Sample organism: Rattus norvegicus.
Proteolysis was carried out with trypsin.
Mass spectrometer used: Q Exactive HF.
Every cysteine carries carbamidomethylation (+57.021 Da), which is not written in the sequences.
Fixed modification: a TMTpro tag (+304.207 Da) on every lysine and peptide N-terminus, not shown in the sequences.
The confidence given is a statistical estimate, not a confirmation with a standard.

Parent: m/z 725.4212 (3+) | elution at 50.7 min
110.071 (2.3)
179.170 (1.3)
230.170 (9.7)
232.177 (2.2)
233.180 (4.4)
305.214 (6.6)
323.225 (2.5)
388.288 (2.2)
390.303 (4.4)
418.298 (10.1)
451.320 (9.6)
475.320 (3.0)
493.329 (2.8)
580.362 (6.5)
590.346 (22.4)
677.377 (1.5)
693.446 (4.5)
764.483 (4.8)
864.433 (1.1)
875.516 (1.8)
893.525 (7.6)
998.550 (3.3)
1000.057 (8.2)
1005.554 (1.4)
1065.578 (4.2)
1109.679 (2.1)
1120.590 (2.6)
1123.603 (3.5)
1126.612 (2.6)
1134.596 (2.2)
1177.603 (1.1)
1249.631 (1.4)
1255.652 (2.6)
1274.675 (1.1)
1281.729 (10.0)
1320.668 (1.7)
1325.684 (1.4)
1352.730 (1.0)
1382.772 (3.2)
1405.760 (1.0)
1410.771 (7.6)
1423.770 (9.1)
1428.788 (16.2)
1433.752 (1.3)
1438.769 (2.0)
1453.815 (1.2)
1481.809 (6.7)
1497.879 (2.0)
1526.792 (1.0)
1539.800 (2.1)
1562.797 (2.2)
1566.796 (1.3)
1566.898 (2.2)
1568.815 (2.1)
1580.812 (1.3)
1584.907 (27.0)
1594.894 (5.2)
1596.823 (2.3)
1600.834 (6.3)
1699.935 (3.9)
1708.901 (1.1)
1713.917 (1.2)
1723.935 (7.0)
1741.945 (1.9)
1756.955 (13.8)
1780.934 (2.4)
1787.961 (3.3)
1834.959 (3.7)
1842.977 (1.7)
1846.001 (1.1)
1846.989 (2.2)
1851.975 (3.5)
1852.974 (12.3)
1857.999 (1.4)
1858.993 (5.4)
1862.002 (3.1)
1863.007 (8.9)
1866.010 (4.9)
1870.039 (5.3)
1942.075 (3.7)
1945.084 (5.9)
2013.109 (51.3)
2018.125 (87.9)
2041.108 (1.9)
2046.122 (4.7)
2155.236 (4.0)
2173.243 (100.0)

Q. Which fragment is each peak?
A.
451.320  y1
580.362  y2
693.446  y3
764.483  y4
893.525  y5
1065.578  y7
1497.879  y8
1584.907  y9
1699.935  y10
1756.955  y11
418.298  b1
475.320  b2
590.346  b3
677.377  b4
1109.679  b5
1281.729  b7
1410.771  b8
1481.809  b9
1594.894  b10
1723.935  b11
875.516  y5-H2O
1566.898  y9-H2O
390.303  a1
1382.772  a8
1453.815  a9
305.214  intact tag

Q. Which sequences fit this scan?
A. IGN(deam)SKGDEALEK
Match probability: 99%

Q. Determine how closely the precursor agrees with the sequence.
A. Referenced to the computed m/z of 725.4210, the error is +0.3 ppm.

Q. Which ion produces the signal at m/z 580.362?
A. The peak at m/z 580.362 belongs to y2, i.e. the last 2 residues (EK), charge 1+.